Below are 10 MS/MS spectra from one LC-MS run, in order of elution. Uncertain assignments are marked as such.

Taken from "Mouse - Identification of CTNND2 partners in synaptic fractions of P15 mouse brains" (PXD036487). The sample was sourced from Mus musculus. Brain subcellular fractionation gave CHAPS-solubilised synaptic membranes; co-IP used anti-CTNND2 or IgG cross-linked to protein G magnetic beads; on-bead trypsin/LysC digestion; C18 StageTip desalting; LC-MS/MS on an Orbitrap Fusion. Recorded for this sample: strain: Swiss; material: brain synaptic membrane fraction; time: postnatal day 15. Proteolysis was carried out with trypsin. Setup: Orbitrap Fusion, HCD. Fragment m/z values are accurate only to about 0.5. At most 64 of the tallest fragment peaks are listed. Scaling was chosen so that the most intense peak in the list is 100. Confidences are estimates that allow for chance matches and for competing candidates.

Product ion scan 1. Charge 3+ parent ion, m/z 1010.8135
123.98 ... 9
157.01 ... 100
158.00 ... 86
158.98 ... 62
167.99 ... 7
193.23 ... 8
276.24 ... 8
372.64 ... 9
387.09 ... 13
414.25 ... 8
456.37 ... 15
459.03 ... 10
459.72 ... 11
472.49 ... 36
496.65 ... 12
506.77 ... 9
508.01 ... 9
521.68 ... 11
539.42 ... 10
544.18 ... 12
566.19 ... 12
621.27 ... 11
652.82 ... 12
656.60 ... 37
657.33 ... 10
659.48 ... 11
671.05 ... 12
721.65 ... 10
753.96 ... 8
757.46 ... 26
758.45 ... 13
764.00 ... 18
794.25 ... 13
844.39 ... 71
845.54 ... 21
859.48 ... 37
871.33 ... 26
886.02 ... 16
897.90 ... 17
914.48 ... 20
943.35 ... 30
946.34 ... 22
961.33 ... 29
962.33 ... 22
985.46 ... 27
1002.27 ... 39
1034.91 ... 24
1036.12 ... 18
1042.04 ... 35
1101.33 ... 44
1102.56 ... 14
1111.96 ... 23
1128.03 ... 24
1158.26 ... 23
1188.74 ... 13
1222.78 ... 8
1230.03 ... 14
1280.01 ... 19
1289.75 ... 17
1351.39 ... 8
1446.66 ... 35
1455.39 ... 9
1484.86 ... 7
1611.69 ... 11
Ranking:
#1 RSVSNSTQTSSSSSQSETSSAVSTPSPVTR selected as M+1: probable
PTMs: none; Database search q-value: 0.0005; Source protein: Rho GTPase-activating protein 7 (Dlc1, Q9R0Z9); Taxon: Mus musculus; Order taken from the database: R1-N5, S6-T9, S10-S16, P25-S26, P27-V28, T29-R30
Peaks accounted for: 157.01 (y1-H2O); 844.39 (y8); 1101.33 (y11); 656.60 (y6); 472.49 (y9 2+ or y4); 943.35 (y9); 961.33 (b9); 871.33 (b17 2+); 757.46 (y7); 1128.03 (b23-H2O 2+); 1034.91 (y21 2+ or b21-H2O 2+); 962.33 (b9 13C); 845.54 (y8 13C); 1280.01 (b26 2+); 1289.75 (y13); 758.45 (y7 13C); 1188.74 (y12); 544.18 (b5); 1611.69 (b16); 508.01 (y10 2+); 276.24 (y2)

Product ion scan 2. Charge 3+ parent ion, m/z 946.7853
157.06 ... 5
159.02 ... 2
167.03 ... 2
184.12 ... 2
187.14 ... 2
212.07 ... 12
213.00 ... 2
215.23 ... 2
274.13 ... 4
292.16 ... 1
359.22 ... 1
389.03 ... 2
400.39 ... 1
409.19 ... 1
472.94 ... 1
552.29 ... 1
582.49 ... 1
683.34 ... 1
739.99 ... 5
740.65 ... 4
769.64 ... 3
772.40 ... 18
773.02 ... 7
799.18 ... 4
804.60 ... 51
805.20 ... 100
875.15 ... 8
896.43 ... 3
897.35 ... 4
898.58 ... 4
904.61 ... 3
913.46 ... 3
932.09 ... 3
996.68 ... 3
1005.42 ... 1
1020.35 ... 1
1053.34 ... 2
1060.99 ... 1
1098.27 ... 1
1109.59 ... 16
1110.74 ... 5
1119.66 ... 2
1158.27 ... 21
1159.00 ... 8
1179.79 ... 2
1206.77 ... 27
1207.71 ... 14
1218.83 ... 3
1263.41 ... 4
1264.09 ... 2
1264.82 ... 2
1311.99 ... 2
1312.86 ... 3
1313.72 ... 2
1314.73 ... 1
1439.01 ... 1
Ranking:
#1 TLPNPPPEEASTGTQSTYSTMGTASRR selected as M+1: probable
PTMs: none; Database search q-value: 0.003; Source protein: Protein piccolo (Pclo, Q9QYX7); Taxon: Mus musculus; Order taken from the database: T1-L2, P3-N4, P7-E8, S11-S16, T17-R27
Peaks accounted for: 805.20 (y23 3+); 804.60 (b16 2+); 1206.77 (y23 2+); 1158.27 (y22 2+); 772.40 (y22 3+); 1109.59 (y21 2+); 875.15 (y25 3+); 996.68 (y19 2+); 896.43 (y17 2+); 932.09 (y18 2+); 1311.99 (y25 2+); 187.14 (a2); 215.23 (b2)

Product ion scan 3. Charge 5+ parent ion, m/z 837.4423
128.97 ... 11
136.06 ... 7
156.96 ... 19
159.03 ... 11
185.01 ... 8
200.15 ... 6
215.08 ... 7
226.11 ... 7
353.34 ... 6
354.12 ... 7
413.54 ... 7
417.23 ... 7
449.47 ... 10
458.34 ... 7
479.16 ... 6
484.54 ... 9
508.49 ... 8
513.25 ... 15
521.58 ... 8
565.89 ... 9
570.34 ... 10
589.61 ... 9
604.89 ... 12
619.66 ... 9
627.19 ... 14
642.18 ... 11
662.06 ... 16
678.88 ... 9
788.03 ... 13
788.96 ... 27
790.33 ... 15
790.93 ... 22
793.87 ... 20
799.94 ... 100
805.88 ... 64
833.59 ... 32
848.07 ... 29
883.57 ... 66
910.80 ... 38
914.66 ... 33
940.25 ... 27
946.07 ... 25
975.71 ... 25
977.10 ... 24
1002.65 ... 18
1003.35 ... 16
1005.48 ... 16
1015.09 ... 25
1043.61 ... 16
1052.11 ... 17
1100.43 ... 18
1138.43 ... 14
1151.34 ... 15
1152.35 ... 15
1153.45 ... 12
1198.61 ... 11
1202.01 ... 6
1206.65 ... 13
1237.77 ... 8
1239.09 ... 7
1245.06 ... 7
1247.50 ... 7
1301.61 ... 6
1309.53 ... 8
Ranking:
#1 RVVETIQAQLLSTHDQPSVQALADEKNGAQTRPAGTPPR selected as M+3: favoured
#2 RVVETIQAQLLSTHDQPSVQALADEKN(deam)GAQTRPAGTPPR selected as M+2: outside chance
#3 RVVETIQAQLLSTHDQPSVQ(deam)ALADEKNGAQTRPAGTPPR selected as M+2: outside chance
A deamidated peptide is hard to tell from a heavier isotope of the unmodified one.
Source protein: Serine/threonine-protein kinase BRSK1 (Brsk1, Q5RJI5); Taxon: Mus musculus
Peaks accounted for, taking the likeliest candidate: 799.94 (b22-H2O 3+); 883.57 (y17 2+); 805.88 (b22 3+); 910.80 (b16 2+ or b25 3+); 914.66 (y26 3+); 833.59 (parent-H2O 5+); 848.07 (y16 2+); 940.25 (y18 2+); 788.96 (b14 2+); 975.71 (y19 2+); 1015.09 (y29 3+); 1002.65 (b18 2+); 1052.11 (b19 2+); 662.06 (y13 2+); 513.25 (b9 2+); 790.33 (y15 2+); 788.03 (y23 3+); 604.89 (y12 2+); 128.97 (a1 or b2 2+); 449.47 (b8 2+); 1237.77 (b35 3+); 1245.06 (y24 2+); 1301.61 (b24 2+)

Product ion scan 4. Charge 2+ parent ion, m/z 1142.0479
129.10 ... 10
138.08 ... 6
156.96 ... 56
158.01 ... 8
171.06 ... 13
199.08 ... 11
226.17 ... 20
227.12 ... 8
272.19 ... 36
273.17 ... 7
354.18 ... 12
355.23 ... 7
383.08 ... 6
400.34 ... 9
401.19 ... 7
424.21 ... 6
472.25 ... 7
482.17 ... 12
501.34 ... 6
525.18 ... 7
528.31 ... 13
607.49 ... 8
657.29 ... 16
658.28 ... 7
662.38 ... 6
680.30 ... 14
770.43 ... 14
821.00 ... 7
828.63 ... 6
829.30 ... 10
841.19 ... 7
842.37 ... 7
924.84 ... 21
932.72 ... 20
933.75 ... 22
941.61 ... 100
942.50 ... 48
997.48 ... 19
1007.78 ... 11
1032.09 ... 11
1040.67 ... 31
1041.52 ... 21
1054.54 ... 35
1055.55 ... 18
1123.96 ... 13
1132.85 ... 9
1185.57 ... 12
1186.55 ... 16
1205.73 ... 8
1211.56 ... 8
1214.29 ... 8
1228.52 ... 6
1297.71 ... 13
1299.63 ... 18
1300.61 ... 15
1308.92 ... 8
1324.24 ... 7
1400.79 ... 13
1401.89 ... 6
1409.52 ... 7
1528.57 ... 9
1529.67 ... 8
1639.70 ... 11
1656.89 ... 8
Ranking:
#1 DSPTPQQQTNMGGGILEQQPR selected as M+1: secure
PTMs: none; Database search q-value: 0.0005; Source protein: Huntingtin-associated protein 1 (Hap1, O35668); Taxon: Mus musculus; Order taken from the database: D1-S2, P3-T4, P5-Q6, G13-I15, P20-R21
Peaks accounted for: 941.61 (y17 2+); 156.96 (y1-H2O); 272.19 (y2); 1054.54 (y10); 1040.67 (y19 2+); 997.48 (y9); 1299.63 (y12); 1055.55 (y10 13C); 657.29 (y5); 1300.61 (y12 13C); 770.43 (y6); 528.31 (y4); 1400.79 (y13); 1185.57 (y11); 1639.70 (y15-NH3); 1132.85 (parent-H2O 2+); 400.34 (y3); 1211.56 (b11-NH3); 1656.89 (y15); 658.28 (y5 13C); 401.19 (b4); 1401.89 (y13 13C); 1228.52 (b11); 383.08 (b4-H2O)

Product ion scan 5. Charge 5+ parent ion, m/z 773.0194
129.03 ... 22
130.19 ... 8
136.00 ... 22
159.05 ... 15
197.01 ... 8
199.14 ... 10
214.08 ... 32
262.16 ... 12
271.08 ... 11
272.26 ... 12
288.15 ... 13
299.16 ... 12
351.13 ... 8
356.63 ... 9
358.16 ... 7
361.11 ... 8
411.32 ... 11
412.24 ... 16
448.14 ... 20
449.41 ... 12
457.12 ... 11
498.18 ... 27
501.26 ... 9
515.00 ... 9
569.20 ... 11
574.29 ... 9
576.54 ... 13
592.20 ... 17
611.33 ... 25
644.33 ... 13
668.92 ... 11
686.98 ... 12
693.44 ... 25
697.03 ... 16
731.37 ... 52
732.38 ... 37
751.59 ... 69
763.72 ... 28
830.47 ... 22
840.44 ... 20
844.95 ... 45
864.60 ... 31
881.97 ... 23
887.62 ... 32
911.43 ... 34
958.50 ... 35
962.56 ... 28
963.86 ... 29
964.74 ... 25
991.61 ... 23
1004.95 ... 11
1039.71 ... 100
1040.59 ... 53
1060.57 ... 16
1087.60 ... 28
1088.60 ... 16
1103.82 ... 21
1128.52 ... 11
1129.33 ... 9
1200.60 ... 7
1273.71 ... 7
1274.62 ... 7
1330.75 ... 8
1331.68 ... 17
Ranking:
#1 RDILITQMGTAQGVGLKPGPVPEPGAEPHRATPAELR selected as M+1: secure
PTMs: none; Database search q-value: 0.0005; Source protein: Protein bassoon (Bsn, O88737); Taxon: Mus musculus; Order taken from the database: R1-D2, M8-G9, G13-L16, P18-G19, P20-V21, P22-E23, P24-E27, P28-E35, L36-R37
Peaks accounted for: 1039.71 (y20 2+); 751.59 (y14 2+); 844.95 (y25 3+); 911.43 (y27 3+); 887.62 (y26 3+); 864.60 (y16 2+); 962.56 (y18 2+); 498.18 (b4); 611.33 (b5); 693.44 (b13 2+ or y20 3+); 129.03 (a1); 1103.82 (y21 2+); 840.44 (b7); 288.15 (y2); 272.26 (b2); 271.08 (y2-NH3); 574.29 (y10 2+); 515.00 (b9 2+); 356.63 (b6 2+); 1330.75 (y26 2+ or y12-NH3); 1200.60 (b11)

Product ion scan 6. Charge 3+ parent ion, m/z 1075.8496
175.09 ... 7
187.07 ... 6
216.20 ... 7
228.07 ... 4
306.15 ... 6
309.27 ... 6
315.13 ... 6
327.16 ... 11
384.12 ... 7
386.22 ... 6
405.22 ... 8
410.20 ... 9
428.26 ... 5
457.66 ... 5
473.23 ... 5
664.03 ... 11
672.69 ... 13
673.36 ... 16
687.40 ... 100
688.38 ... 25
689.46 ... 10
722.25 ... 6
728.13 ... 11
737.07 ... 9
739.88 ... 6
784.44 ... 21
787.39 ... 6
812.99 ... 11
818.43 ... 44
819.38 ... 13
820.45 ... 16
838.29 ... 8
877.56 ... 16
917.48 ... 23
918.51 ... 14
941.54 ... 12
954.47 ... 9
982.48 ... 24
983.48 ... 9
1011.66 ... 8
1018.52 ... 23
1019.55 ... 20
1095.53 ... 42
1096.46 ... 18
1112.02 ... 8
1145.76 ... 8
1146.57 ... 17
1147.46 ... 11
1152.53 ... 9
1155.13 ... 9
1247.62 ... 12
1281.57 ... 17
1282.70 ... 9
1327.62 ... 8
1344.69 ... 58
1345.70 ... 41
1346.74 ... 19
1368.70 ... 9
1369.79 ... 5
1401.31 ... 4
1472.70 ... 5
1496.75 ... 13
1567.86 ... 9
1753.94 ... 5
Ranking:
#1 AADGPGD(-h2o)RFIIGESQAGEQPTQTVMPGQVMR: favoured
#2 AAD(-h2o)GPGDRFIIGESQAGEQPTQTVMPGQVMR: outside chance
Same sequence; the site is what is uncertain.
Source protein: Gephyrin (Gphn, Q8BUV3); Taxon: Mus musculus
Peaks accounted for, taking the likeliest candidate: 687.40 (y6); 1344.69 (y12); 818.43 (y7); 1095.53 (b11); 1345.70 (y12 13C); 688.38 (y6 13C); 982.48 (b10); 1018.52 (y9); 917.48 (y8); 784.44 (b16 2+); 1096.46 (b11 13C); 1146.57 (y10); 1281.57 (b13); 877.56 (b18 2+); 918.51 (y8 13C); 819.38 (y7 13C); 1496.75 (b15); 941.54 (b19 2+); 1247.62 (y11); 812.99 (b17 2+); 1147.46 (y10 13C); 983.48 (b10 13C); 954.47 (a10); 737.07 (y13 2+); 1567.86 (b16); 1282.70 (b13 13C); 1155.13 (b23 2+); 1368.70 (b14); 410.20 (y7 2+); 1152.53 (b12); 405.22 (y3); 1327.62 (y12-NH3); 175.09 (y1); 384.12 (a5); 722.25 (b8); 306.15 (y2); 315.13 (b4); 739.88 (b15-H2O 2+); 1753.94 (b18); 1472.70 (y13); 1369.79 (b14 13C)

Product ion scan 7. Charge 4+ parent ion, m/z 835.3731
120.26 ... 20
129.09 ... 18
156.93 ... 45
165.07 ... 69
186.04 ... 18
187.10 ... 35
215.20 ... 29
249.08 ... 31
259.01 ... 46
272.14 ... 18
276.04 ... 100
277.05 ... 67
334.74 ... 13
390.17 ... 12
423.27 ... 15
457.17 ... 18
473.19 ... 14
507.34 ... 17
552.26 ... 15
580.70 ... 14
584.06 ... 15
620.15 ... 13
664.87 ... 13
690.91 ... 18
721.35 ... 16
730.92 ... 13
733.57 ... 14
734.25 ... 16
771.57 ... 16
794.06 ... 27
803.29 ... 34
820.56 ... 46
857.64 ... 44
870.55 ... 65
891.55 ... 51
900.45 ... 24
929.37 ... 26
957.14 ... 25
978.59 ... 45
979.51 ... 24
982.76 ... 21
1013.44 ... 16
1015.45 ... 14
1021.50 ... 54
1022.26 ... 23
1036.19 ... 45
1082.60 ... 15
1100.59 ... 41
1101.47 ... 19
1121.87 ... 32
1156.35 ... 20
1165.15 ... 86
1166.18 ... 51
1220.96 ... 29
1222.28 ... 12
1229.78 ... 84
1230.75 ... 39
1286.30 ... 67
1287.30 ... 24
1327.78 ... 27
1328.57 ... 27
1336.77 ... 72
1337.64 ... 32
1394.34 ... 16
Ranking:
#1 FQFELTLEEEDSEGPEKEGEGHSYFSSTK selected as M+2: secure
PTMs: none; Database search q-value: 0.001; Source protein: Phosphodiesterase (Pde4b, B1AWC9); Taxon: Mus musculus; Order taken from the database: F1-Q2, S12-E13, G14-K17, E18-E20, G21-K29
Peaks accounted for: 276.04 (b2); 1165.15 (y21 2+); 1229.78 (y22 2+); 1336.77 (y24 2+); 1286.30 (y23 2+); 870.55 (y16 2+); 1021.50 (y27 3+); 891.55 (y24 3+); 1036.19 (y19 2+); 978.59 (y18 2+); 1100.59 (y20 2+); 1327.78 (y24-H2O 2+); 929.37 (y25 3+); 129.09 (y1-H2O); 507.34 (y9 2+); 734.25 (y20 3+); 1013.44 (y9); 423.27 (b3); 552.26 (b4); 580.70 (y16 3+); 664.87 (y12 2+)

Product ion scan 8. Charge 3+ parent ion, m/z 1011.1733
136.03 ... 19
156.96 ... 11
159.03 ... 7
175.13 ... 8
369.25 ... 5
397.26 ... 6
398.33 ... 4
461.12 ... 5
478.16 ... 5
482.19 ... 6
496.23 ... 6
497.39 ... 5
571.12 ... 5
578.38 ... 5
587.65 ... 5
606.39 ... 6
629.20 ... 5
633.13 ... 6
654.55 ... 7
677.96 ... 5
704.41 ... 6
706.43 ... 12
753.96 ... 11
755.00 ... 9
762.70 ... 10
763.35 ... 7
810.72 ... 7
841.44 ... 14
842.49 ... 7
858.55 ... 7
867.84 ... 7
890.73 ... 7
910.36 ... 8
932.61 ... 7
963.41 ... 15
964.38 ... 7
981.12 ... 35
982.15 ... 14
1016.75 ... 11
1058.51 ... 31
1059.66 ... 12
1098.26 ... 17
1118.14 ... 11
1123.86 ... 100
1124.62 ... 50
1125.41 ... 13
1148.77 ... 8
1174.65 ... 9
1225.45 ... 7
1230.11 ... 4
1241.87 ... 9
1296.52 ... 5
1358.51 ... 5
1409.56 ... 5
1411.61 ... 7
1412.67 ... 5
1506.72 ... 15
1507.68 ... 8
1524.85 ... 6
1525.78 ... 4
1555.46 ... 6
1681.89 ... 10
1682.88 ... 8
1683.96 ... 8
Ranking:
#1 YREPPPTPPGYVGIPIADFPEGPCHPAR selected as M+1: probable
PTMs: none; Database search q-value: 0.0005; Source protein: Rap guanine nucleotide exchange factor 2 (Rapgef2, Q8CHG7); Taxon: Mus musculus; Order taken from the database: Y1-T7, P8-V12, D18-F19, P20-E21, G22-A27
Peaks accounted for: 136.03 (imm Y); 963.41 (y9); 1506.72 (y14); 841.44 (b7); 706.43 (b13 2+); 156.96 (y1-H2O); 753.96 (y14 2+ or b14-H2O 2+); 762.70 (b14 2+); 1507.68 (y14 13C); 910.36 (a8); 175.13 (y1); 867.84 (b16 2+); 842.49 (b7 13C); 1225.45 (y11); 964.38 (y9 13C); 1411.61 (b13); 810.72 (y15 2+); 482.19 (y9 2+); 1524.85 (b14); 677.96 (b12 2+); 1409.56 (y13); 1296.52 (y12); 1412.67 (b13 13C); 369.25 (y7 2+); 1525.78 (b14 13C)

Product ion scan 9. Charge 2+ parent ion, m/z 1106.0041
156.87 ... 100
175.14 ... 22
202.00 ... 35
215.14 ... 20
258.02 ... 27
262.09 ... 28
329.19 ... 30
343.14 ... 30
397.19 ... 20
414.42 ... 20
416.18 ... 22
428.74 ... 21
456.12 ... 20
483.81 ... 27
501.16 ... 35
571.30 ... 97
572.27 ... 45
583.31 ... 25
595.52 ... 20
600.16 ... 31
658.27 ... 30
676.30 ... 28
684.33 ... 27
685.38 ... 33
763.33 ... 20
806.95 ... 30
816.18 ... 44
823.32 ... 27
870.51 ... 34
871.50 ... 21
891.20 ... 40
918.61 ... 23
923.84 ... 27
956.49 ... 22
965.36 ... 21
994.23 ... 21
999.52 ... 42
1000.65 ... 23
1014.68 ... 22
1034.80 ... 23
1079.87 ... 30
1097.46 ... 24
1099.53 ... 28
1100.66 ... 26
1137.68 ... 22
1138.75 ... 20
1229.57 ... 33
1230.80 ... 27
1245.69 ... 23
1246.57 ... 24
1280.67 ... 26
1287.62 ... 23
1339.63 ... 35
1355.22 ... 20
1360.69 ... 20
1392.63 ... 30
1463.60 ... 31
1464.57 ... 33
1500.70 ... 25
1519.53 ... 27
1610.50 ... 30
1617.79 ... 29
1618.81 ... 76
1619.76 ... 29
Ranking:
#1 DGQEAVFAYYDKFAVEDSR selected as M+1: secure
PTMs: none; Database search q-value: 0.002; Source protein: Tenascin-R (Tnr, Q8BYI9); Taxon: Mus musculus; Order taken from the database: D1-E4, Y10-K12, A14-D17
Peaks accounted for: 891.20 (y15 2+); 501.16 (b5); 1229.57 (y10); 1464.57 (y12 13C); 1463.60 (y12); 600.16 (b6); 1392.63 (y11); 658.27 (y6-H2O); 676.30 (y6); 262.09 (y2); 823.32 (y7); 583.31 (b6-NH3); 175.14 (y1)

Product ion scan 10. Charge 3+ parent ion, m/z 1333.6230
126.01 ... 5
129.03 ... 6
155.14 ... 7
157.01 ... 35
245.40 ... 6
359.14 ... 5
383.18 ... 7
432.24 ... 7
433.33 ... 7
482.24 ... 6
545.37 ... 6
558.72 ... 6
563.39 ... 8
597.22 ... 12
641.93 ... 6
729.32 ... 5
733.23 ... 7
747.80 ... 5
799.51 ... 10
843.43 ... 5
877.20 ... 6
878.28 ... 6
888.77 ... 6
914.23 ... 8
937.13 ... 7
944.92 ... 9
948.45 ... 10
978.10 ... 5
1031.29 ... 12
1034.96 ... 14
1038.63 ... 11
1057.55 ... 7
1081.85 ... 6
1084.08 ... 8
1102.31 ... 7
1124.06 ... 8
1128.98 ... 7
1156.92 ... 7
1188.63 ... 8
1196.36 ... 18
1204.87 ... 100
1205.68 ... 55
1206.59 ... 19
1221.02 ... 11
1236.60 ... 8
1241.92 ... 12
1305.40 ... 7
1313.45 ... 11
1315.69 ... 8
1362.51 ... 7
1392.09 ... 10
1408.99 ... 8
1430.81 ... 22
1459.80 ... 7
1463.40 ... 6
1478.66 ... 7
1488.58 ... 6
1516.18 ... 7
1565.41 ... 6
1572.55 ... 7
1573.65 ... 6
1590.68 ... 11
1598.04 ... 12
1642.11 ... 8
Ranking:
#1 HSSEESGYASVAGQSLPGPMVDQSPSVSTSFGLSAMSPTK selected as M+1: favoured
Peaks accounted for: 1204.87 (y24 2+); 157.01 (b3 2+); 1313.45 (y13); 1038.63 (y10); 1590.68 (b16); 948.45 (b9); 432.24 (y4); 877.20 (b8); 129.03 (y1-H2O); 545.37 (y5-H2O); 978.10 (b20-H2O 2+)